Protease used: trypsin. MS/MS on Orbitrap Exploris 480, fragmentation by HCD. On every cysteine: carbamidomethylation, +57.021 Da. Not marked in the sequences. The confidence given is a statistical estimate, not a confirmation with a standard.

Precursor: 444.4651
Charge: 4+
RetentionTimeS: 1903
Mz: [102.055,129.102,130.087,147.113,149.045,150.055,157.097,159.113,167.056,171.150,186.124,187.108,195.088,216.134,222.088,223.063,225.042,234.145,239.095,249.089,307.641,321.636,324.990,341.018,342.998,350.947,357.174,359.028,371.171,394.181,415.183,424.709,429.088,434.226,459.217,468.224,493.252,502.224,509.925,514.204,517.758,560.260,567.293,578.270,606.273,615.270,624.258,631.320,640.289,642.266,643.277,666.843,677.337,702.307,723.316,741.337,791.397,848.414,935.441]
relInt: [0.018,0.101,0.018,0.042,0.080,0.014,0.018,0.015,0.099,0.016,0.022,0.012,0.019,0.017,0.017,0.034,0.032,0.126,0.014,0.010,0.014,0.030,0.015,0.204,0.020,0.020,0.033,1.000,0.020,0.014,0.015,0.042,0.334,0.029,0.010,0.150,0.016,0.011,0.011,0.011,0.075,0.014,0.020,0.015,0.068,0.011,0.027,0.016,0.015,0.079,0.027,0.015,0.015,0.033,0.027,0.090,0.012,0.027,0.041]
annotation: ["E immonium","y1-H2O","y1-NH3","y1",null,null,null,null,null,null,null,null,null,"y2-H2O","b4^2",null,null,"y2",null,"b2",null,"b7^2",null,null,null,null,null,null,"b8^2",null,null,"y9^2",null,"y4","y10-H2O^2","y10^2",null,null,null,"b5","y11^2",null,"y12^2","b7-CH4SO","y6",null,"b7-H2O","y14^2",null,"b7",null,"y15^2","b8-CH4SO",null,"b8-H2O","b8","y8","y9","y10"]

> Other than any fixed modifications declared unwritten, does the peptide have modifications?
Yes, oxidation on M2.

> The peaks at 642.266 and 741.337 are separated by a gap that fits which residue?
Spacing 99.071 -> valine (V), residue mass 99.068.

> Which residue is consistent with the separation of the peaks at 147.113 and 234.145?
It works out to 87.032, which fits serine (S) (residue mass 87.032).

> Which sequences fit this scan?
TM[+15.9949]GHAGAVVSGGKGDAESK - almost certain